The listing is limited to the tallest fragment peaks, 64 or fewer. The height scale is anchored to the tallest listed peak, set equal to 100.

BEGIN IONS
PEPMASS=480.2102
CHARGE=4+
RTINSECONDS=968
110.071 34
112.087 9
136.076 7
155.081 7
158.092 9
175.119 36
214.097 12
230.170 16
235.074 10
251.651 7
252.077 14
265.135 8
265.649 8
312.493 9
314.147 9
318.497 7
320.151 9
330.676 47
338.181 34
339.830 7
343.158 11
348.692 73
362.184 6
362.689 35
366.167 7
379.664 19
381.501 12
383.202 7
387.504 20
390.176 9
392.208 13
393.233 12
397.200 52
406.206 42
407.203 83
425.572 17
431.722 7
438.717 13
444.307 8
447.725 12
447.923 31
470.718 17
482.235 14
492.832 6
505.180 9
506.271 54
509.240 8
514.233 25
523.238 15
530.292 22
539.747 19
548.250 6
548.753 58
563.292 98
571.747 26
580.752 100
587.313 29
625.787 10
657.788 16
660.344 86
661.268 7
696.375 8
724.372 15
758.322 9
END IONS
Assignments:
175.12: y1
338.18: y2
505.18: y3
661.27: y5
758.32: y6
379.66: y6²⁺
393.23: b1
530.29: b2
265.65: b2²⁺
587.31: b3
724.37: b4
362.69: b4²⁺
406.21: b5²⁺
320.15: b6³⁺
523.24: b7²⁺
580.75: b8²⁺
387.50: b8³⁺
657.79: b10²⁺
158.09: y1-NH3
407.20: y3-H3PO4
506.27: y4-H3PO4
563.29: y5-H3PO4
660.34: y6-H3PO4
330.68: y6-H3PO4²⁺
397.20: b5-H2O²⁺
470.72: b6-H2O²⁺
514.23: b7-H2O²⁺
571.75: b8-H2O²⁺
696.38: a4
155.08: int PG
235.07: int SM(ox)
110.07: immonium H
112.09: immonium R-NH3
136.08: immonium Y
230.17: intact tag
First choice: (tmt)-YHGHSM(ox)SDPGVS(ph)YR (0.99)
Modifications: a TMT 6/10/11-plex tag on the N-terminus, oxidation on M6 and phosphorylation on S12; Molecular formula: C76[13C]4H118N22[15N]O28PS; Matched intensity: 71%; Bond coverage: 13 of 13; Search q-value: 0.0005; Order not shown by the fragments: none

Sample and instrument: The analysed material came from Danio rerio. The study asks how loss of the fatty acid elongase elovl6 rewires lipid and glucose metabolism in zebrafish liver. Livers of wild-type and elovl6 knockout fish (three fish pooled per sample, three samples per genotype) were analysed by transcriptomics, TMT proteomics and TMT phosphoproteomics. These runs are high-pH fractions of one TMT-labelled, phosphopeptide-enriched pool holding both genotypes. Experimental condition: material: liver; extract: IMAC phosphopeptide enrichment; tmt mix: wild type and elovl6 knockout livers. Protease used: trypsin. Fragmentation by HCD; spectra measured on Q Exactive Plus.